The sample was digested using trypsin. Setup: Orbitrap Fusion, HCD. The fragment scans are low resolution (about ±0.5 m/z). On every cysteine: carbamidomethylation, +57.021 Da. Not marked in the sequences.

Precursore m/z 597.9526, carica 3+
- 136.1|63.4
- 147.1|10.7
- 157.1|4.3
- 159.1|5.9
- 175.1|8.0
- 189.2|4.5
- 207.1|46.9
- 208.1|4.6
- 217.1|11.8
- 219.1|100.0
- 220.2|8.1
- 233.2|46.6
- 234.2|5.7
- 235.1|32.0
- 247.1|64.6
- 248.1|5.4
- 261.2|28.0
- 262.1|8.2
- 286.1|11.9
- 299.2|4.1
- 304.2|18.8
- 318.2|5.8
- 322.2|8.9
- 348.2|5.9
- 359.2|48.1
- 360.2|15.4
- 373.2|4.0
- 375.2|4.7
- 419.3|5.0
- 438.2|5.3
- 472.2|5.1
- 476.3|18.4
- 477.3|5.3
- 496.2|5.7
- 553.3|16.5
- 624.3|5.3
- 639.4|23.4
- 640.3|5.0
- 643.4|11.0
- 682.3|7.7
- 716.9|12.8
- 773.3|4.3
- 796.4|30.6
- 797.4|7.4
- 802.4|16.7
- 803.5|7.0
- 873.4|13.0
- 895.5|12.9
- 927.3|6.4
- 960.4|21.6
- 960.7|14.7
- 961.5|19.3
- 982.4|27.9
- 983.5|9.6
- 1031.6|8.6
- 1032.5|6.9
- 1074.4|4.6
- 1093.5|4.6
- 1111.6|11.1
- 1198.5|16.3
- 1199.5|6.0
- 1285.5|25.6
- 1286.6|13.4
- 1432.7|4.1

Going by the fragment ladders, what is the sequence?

With m/z 597.9526 and charge 3+, the precursor has a neutral mass of 1790.836 Da.

The y ladder begins at 19.018 (water plus a proton) and is read from the C-terminus:
y1 147.1: +128.1 = K/Q
y2 262.1: +115.0 = D
y3 359.2: +97.1 = P
y4 496.2: +137.0 = H
y5 553.3: +57.1 = G
y6 682.3: +129.0 = E
y7 796.4: +114.1 = N
y8 895.5: +99.1 = V
y9 982.4: +86.9 = S
y10 1111.6: +129.2 = E
y11 1198.5: +86.9 = S
y12 1285.5: +87.0 = S
y13 1432.7: +147.2 = F
From the final y ion to the full peptide (MH+): 359.1 = a stretch that the mass alone does not identify

That gives <gap 359.1>FSSESVNEGHPD(K/Q); these steps do not settle the rest.

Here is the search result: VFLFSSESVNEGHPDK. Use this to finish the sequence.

- VFL: calculated 359.221, observed 359.1
Peptide mass: 1790.848 Da (calculated).

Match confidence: secure
Assigned peaks: 219.1 a2, 247.1 b2, 359.2 y3, 796.4 y7, 982.4 y9, 1285.5 y12, 553.3 y5, 1198.5 y11, 1286.6 y12+i, 895.5 y8, 716.9 y13²⁺, 1111.6 y10, 643.4 y12²⁺, 147.1 y1, 983.5 y9+i, 262.1 y2, 682.3 y6, 797.4 y7+i, 1199.5 y11+i, 496.2 y4, 773.3 y14²⁺, 299.2 y8³⁺, 1432.7 y13